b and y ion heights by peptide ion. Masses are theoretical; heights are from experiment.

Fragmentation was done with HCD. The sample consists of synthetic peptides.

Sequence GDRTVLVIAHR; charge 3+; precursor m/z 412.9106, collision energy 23
156.593		3 = y2++
175.119		8 = y1
192.111		8 = y3++
248.653		36 = y4++
265.140		2 = b5++
298.187		16 = y5++
312.178		20 = y2
321.682		15 = b6++
329.157		1 = b3
354.729		6 = y6++
371.216		15 = b7++
383.215		84 = y3
427.758		5 = b8++
430.204		2 = b4
463.277		1 = b9++
496.299		100 = y4
529.273		31 = b5
531.806		2 = b10++
595.367		35 = y5
642.357		81 = b6
708.452		4 = y6
741.425		67 = b7
854.509		6 = b8
925.547		2 = b9

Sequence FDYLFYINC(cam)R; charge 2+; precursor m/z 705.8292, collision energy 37
175.119		12 = y1
263.103		56 = b2
335.150		7 = y2
426.166		28 = b3
449.193		19 = y3
493.250		4 = y7++
539.250		3 = b4
562.277		32 = y4
686.318		1 = b5
725.340		69 = y5
872.408		100 = y6
985.492		29 = y7
1148.556		12 = y8
1263.583		6 = y9

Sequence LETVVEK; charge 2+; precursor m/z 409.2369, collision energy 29
147.113		26 = y1
243.134		39 = b2
276.155		21 = y2
344.182		5 = b3
375.224		26 = y3
474.292		9 = y4
575.340		100 = y5
704.383		48 = y6

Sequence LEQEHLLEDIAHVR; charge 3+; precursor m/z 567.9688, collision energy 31
175.119		16 = y1
206.127		19 = y3++
241.645		17 = y4++
243.134		38 = b2
274.187		17 = y2
298.187		17 = y5++
319.151		3 = b5++
355.701		8 = y6++
371.193		6 = b3
375.693		6 = b6++
411.246		49 = y3
420.222		7 = y7++
432.235		2 = b7++
476.764		8 = y8++
482.283		100 = y4
496.756		3 = b8++
500.235		3 = b4
533.306		7 = y9++
554.269		18 = b9++
595.367		39 = y5
601.836		51 = y10++
637.294		24 = b5
666.357		18 = y11++
710.394		47 = y6
714.859		1 = b12++
730.386		42 = y12++
750.378		32 = b6
794.908		53 = y13++
839.437		54 = y7
863.462		11 = b7
952.521		57 = y8
992.505		6 = b8
1065.605		27 = y9
1107.532		41 = b9
1202.664		6 = y10
1220.616		4 = b10
1291.653		3 = b11
1331.707		2 = y11

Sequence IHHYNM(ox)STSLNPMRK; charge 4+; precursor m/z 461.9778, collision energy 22
147.113		9 = y1
251.150		12 = b2
266.157		52 = y4++
323.179		15 = y5++
333.161		21 = b5++
345.187		5 = y9+++
388.209		31 = b3
394.199		5 = y10+++
406.679		22 = b6++
423.237		10 = y7++
432.213		10 = y11+++
450.195		24 = b7++
471.219		8 = b12+++
473.761		29 = y8++
486.567		7 = y12+++
500.719		14 = b8++
517.277		43 = y9++
531.307		100 = y4
532.254		17 = y13+++
544.235		59 = b9++
551.273		6 = b4
577.940		60 = y14+++
590.794		23 = y10++
600.777		18 = b10++
645.350		23 = y5
647.816		7 = y11++
657.798		12 = b11++
665.315		12 = b5

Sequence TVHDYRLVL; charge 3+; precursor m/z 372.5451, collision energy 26
132.102		84 = y1
201.123		19 = b2
231.170		10 = y2
338.182		14 = b3
386.690		100 = b6++
443.233		97 = b7++
458.256		25 = y7++
492.767		48 = b8++
507.790		16 = y8++
663.419		8 = y5
772.374		12 = b6
778.446		18 = y6
885.458		26 = b7

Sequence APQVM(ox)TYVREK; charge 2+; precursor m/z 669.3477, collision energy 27
147.113		5 = y1
169.097		11 = b2
276.155		3 = y2
297.156		17 = b3
396.224		20 = b4
432.257		17 = y3
521.273		4 = y8++
531.325		8 = y4
531.774		2 = b9++
543.260		7 = b5
585.303		23 = y9++
596.295		11 = b10++
633.829		100 = y10++
644.307		3 = b6
694.388		10 = y5
795.436		23 = y6
807.371		2 = b7
906.439		4 = b8
942.471		32 = y7
1041.540		30 = y8
1062.540		3 = b9
1169.598		17 = y9
1191.583		4 = b10

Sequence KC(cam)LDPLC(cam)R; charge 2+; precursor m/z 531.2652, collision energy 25
175.119		4 = y1
273.147		1 = y4++
289.133		10 = b2
335.150		1 = y2
402.217		5 = b3
448.234		1 = y3
467.218		12 = y7++
517.244		49 = b4
545.286		100 = y4
614.297		1 = b5
660.313		18 = y5
727.381		2 = b6
773.397		31 = y6
887.411		2 = b7
933.428		61 = y7

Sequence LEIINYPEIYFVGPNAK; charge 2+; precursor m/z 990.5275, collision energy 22
147.113		1 = y1
218.150		1 = y2
243.134		17 = b2
332.193		1 = y3
356.218		33 = b3
429.246		6 = y4
469.302		14 = b4
486.267		29 = y5
583.345		13 = b5
585.336		8 = y6
617.827		3 = y11++
699.359		3 = y12++
732.404		9 = y7
746.408		40 = b6
756.380		2 = y13++
812.922		7 = y14++
843.461		1 = b7
869.464		7 = y15++
895.467		10 = y8
933.985		1 = y16++
972.504		2 = b8
1008.551		2 = y9
1085.588		4 = b9
1137.594		2 = y10
1234.647		100 = y11
1248.651		2 = b10
1395.719		2 = b11
1397.710		19 = y12
1494.788		5 = b12
1511.753		24 = y13
1551.809		1 = b13
1624.837		6 = y14
1737.921		1 = y15
1833.942		1 = b16

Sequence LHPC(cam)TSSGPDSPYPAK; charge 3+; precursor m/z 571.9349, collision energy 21
147.113		6 = y1
218.150		4 = y2
251.150		22 = b2
288.163		9 = y5++
305.144		3 = b5++
315.203		39 = y3
331.679		7 = y6++
348.660		6 = b6++
392.176		3 = b7++
420.687		9 = b8++
437.719		100 = y8++
466.230		52 = y9++
469.213		4 = b9++
478.266		4 = y4
508.234		3 = b4
509.746		16 = y10++
526.727		14 = b10++
553.262		5 = y11++
570.243		27 = b11++
575.319		42 = y5
609.281		7 = b5
618.769		9 = b12++
662.351		22 = y6
696.313		14 = b6
700.301		15 = b13++
732.327		23 = y14++
748.827		3 = b14++
777.378		18 = y7
783.345		21 = b7
784.346		10 = b15++
840.367		45 = b8
874.430		35 = y8
931.452		14 = y9
1018.484		10 = y10
1052.447		4 = b10
1105.516		1 = y11
1139.479		5 = b11